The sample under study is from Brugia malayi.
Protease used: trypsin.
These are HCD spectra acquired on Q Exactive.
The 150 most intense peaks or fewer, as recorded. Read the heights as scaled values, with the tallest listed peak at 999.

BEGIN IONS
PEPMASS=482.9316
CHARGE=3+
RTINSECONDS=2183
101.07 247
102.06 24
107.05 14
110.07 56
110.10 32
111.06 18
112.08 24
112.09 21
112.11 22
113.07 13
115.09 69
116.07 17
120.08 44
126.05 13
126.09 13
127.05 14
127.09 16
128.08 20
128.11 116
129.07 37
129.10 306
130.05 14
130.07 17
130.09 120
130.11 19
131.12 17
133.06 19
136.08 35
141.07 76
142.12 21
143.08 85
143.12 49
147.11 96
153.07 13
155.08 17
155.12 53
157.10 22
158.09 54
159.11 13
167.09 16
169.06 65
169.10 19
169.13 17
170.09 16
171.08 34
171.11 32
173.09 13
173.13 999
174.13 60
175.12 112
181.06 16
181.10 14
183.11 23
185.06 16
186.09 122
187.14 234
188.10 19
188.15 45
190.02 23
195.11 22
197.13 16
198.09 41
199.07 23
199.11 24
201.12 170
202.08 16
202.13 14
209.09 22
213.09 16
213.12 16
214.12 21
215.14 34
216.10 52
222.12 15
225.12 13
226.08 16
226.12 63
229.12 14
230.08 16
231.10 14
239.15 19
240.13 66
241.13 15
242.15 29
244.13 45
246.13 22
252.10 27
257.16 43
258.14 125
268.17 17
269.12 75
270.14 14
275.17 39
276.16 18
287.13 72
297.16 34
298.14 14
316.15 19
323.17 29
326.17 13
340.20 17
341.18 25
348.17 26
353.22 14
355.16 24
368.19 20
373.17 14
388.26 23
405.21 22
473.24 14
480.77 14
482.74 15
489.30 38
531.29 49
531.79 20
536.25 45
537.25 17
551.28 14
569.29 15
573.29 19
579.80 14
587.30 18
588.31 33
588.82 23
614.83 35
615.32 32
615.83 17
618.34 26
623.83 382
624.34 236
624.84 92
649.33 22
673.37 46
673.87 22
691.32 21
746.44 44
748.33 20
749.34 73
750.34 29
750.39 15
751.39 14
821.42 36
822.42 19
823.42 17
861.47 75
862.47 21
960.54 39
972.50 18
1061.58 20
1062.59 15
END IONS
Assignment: TVANTVDKETLQK
Probability: 99%
Also possible: none in contention
Formula: C61H107N17O23
Precursor error: +0.3 ppm
Explained intensity: 66%
Backbone bonds with an ion: 12 of 12
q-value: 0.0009
Source protein: BMA-PAT-10, isoform c (Bma-pat-10, A0A1I9G673)
Species: Brugia malayi
Termini: one end was not made by the enzyme
Order not fixed by the main ion series: none
Peak labels:
* 101.07 = imm(Q)
* 102.06 = imm(E)
* 129.10 = y1-H2O
* 130.09 = y1-NH3
* 143.12 = int VA-CO
* 147.11 = y1
* 158.09 = int AN-CO
* 171.11 = int VA
* 173.13 = a2
* 174.13 = a2 13C
* 183.11 = b2-H2O
* 186.09 = int AN
* 187.14 = int TL-CO
* 188.10 = int NT-CO
* 188.15 = int TL-CO 13C
* 197.13 = int TL-H2O
* 198.09 = int NT-H2O
* 201.12 = b2
* 202.13 = b2 13C
* 213.09 = int ET-H2O
* 215.14 = int TL
* 216.10 = int NT
* 231.10 = int ET
* 242.15 = int LQ
* 244.13 = int DK
* 257.16 = y2-H2O
* 258.14 = y2-NH3
* 269.12 = int ANT-H2O
* 275.17 = y2
* 287.13 = int ANT
* 298.14 = int TVD-H2O
* 316.15 = int TVD
* 355.16 = int DKE-H2O
* 368.19 = b4-H2O
* 373.17 = int DKE
* 388.26 = y3
* 480.77 = y8²⁺
* 489.30 = y4
* 531.29 = y9²⁺
* 531.79 = y9²⁺ 13C
* 569.29 = b6-NH3
* 579.80 = y10-NH3²⁺
* 588.31 = y10²⁺
* 588.82 = y10²⁺ 13C
* 614.83 = y11-H2O²⁺
* 615.32 = y11-NH3²⁺
* 615.83 = y11-NH3²⁺ 13C
* 618.34 = y5
* 623.83 = y11²⁺
* 624.34 = y11²⁺ 13C
* 624.84 = y11²⁺ 13C2
* 673.37 = y12²⁺
* 673.87 = y12²⁺ 13C
* 746.44 = y6
* 861.47 = y7
* 862.47 = y7 13C
* 960.54 = y8
* 1061.58 = y9
* 1062.59 = y9 13C